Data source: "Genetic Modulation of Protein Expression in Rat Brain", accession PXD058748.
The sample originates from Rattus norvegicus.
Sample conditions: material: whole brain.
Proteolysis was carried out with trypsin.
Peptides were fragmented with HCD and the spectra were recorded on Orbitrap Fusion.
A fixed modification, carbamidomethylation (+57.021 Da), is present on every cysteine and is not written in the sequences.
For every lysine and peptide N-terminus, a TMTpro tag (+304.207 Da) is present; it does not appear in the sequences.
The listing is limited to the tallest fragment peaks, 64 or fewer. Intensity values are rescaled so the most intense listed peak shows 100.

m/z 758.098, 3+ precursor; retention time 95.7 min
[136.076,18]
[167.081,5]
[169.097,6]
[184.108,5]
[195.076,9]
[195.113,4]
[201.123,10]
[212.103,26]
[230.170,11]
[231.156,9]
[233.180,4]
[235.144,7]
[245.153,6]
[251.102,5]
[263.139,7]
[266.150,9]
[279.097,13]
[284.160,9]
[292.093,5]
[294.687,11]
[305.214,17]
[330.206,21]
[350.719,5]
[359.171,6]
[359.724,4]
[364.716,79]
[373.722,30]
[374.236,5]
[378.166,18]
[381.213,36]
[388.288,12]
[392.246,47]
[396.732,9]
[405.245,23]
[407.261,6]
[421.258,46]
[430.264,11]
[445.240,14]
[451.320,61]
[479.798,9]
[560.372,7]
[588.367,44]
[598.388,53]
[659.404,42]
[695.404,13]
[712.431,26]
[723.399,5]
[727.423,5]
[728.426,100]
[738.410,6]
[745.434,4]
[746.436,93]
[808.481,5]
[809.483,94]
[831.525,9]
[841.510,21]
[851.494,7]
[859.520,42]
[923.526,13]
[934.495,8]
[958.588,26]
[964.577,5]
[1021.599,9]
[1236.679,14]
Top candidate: SPVASIVYDLNPNFK, probability 0.99
PTMs: only the fixed ones
Chemical formula: C93[13C]14H168N20[15N]4O29
Calculated mass: 2271.2760 Da
Share of listed intensity explained: 67%
Observed mass: 2271.272 Da
Stretches of unproven order: P2-V3, Y8-D9
Ion assignments: 136.076: immonium Y, 184.108: internal NP-CO, 201.123: internal SI, 212.103: internal NP, 235.144: internal VY-CO, 251.102: internal YD-CO, 263.139: internal VY, 279.097: internal YD, 305.214: whole tag, 359.171: internal PNF, 378.166: internal VYD, 392.246: b(1), 396.732: y(4)-NH3 2+, 405.245: y(4) 2+, 451.320: y(1), 560.372: a(3), 588.367: b(3), 598.388: y(2), 659.404: b(4), 695.404: y(3)-NH3, 712.431: y(3), 728.426: b(5)-H2O, 746.436: b(5), 809.483: y(4), 831.525: a(6), 841.510: b(6)-H2O, 859.520: b(6), 923.526: y(5), 958.588: b(7), 1236.679: b(9)